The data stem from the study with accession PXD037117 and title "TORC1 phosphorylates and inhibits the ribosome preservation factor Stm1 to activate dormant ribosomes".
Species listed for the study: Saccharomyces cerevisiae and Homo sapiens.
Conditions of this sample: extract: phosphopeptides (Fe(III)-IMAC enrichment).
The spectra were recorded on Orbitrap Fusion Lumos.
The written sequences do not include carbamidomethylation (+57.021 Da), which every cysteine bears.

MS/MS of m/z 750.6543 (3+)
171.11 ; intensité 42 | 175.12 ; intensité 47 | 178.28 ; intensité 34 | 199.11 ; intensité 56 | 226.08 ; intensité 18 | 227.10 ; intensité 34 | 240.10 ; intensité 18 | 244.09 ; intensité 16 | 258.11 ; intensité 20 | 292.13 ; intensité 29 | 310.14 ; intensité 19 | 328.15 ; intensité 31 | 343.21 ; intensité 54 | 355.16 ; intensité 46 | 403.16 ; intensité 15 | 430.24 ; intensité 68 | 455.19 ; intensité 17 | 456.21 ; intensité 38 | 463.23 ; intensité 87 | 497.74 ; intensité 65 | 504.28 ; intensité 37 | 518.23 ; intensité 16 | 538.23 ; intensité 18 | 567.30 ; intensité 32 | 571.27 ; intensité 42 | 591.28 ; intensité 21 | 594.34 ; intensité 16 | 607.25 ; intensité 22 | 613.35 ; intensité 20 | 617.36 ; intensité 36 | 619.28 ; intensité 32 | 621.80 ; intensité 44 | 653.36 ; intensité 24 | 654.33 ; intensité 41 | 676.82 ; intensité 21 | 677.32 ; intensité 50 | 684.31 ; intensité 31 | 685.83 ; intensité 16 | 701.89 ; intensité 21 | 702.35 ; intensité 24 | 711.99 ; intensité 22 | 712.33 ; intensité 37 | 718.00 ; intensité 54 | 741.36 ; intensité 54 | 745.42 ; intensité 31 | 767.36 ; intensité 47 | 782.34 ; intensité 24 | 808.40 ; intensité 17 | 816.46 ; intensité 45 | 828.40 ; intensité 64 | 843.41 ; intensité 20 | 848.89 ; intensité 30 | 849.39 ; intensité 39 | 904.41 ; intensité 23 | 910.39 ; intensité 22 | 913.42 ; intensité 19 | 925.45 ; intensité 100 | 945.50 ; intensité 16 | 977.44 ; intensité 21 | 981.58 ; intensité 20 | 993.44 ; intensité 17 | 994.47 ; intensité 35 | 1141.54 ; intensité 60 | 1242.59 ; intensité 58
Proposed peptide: TPEQYYQTFS[+79.9663]PSSSHSPAR (high)
Molecular formula: C95H137N26O36P; Explained intensity: 70%; Backbone bonds with an ion: 14 of 18; Residues whose order the peaks leave open: T1-P2, T8-S10, P17-A18
Marked peaks:
a2: 171.11
y1: 175.12
b2: 199.11
PE internal: 227.10
EQ-H2O internal: 240.10
EQ internal: 258.11
QY internal: 292.13
b3-H2O: 310.14
b3: 328.15
y3: 343.21
PEQ internal: 355.16
y4: 430.24
QYY internal: 455.19
b4: 456.21
y9++: 463.23
y10-H3PO4++: 497.74
PEQY internal: 518.23
y5: 567.30
y11-H3PO4++: 571.27
a5: 591.28
b5: 619.28
y12-H3PO4++: 621.80
y6: 654.33
y13-H3PO4++: 685.83
prec-H3PO4+++: 718.00
y7: 741.36
y14-H3PO4++: 767.36
b6: 782.34
y8: 828.40
y15-H3PO4++: 848.89
y15-H3PO4++ 13C: 849.39
b7: 910.39
y9: 925.45
y17-H3PO4++: 977.44
b8-H2O: 993.44
y10-H3PO4: 994.47
y11-H3PO4: 1141.54
y12-H3PO4: 1242.59